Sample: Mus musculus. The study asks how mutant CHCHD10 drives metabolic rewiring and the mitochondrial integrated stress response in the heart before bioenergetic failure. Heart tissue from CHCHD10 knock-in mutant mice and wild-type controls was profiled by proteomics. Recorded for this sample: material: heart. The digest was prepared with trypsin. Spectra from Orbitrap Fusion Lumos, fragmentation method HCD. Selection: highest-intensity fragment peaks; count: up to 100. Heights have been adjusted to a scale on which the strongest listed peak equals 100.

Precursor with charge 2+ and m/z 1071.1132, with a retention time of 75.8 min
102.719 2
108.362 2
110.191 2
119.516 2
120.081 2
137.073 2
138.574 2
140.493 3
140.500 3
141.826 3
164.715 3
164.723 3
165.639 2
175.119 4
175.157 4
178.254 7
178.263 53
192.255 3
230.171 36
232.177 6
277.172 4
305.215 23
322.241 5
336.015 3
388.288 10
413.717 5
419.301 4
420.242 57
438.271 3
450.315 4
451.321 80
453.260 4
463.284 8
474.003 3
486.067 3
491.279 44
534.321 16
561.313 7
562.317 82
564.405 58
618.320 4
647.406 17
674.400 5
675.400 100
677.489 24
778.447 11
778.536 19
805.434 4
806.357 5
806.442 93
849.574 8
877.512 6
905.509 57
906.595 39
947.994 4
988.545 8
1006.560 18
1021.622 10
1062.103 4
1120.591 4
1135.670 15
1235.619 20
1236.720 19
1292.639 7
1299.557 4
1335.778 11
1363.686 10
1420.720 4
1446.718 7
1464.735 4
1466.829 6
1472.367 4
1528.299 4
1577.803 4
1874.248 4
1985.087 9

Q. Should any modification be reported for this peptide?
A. Yes, this peptide has a TMTpro tag on the N-terminus and a TMTpro tag on K15.

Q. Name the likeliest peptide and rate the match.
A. [+304.2071]-DAALMVTNDGATILK[+304.2071]
Probability correct: 0.99
Other possibilities: none close

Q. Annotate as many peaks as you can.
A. 675.40 = b4; 806.44 = b5; 562.32 = b3; 451.32 = y1; 564.41 = y2; 905.51 = b6; 420.24 = b1; 491.28 = b2; 906.60 = y6; 677.49 = y3; 305.22 = intact tag; 1235.62 = b9; 778.54 = y4; 1236.72 = y9; 1006.56 = b7; 647.41 = a4; 534.32 = a3; 1135.67 = y8; 778.45 = a5; 1335.78 = y10; 1363.69 = b11; 1021.62 = y7; 988.55 = b7-H2O; 849.57 = y5; 463.28 = a2; 1292.64 = b10; 1446.72 = b12-H2O; 1466.83 = y11; 877.51 = a6; 1120.59 = b8; 1464.74 = b12; 1062.10 = precursor-H2O 2+

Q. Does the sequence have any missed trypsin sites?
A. Missed cleavages: none.

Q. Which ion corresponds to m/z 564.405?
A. That's y2 at m/z 564.405, in other words the last 2 residues (LK), charge 1+.

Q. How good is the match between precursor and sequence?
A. The theoretical value, m/z 1071.1102, yields a relative error of +2.8 ppm.